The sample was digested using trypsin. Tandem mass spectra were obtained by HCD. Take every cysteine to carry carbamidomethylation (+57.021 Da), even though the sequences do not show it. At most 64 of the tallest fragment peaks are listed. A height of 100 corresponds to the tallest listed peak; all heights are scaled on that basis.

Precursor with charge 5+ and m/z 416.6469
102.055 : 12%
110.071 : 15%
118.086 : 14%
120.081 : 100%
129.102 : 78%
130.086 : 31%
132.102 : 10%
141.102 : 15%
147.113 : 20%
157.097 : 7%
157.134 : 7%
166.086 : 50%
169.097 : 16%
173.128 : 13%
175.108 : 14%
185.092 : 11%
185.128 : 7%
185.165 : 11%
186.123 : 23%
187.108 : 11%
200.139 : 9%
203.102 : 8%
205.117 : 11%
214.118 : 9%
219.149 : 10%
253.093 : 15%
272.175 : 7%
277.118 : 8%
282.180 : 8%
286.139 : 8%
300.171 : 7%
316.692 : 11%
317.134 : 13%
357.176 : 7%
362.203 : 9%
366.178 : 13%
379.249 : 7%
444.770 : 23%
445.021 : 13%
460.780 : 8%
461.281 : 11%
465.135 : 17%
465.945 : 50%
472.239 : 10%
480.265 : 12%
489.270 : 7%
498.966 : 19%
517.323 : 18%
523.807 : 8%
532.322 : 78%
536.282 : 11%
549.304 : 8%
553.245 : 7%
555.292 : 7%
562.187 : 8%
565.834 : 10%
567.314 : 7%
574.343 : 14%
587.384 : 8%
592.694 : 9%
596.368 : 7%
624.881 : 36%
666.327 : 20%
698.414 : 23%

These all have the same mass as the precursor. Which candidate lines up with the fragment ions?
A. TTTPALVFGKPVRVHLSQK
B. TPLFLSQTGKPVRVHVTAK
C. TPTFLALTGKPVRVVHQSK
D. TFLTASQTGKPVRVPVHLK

A fits best.

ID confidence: 99%
Assigned peaks:
  110.071 imm(H)
  120.081 imm(F)
  129.102 y1-H2O
  130.086 y1-NH3
  141.102 int PA-CO
  147.113 y1
  157.134 int AL-CO
  169.097 int PA
  175.108 a2
  185.092 b2-H2O
  185.128 int AL
  186.123 int GK
  203.102 b2
  282.180 int PAL
  286.139 b3-H2O
  362.203 y3
  465.945 y12^3
  472.239 b5
  498.966 y13^3
  523.807 y9-NH3^2
  532.322 y9^2
  567.314 b6-H2O
  592.694 y16^3
  596.368 y10^2
  624.881 y11^2
  698.414 y12^2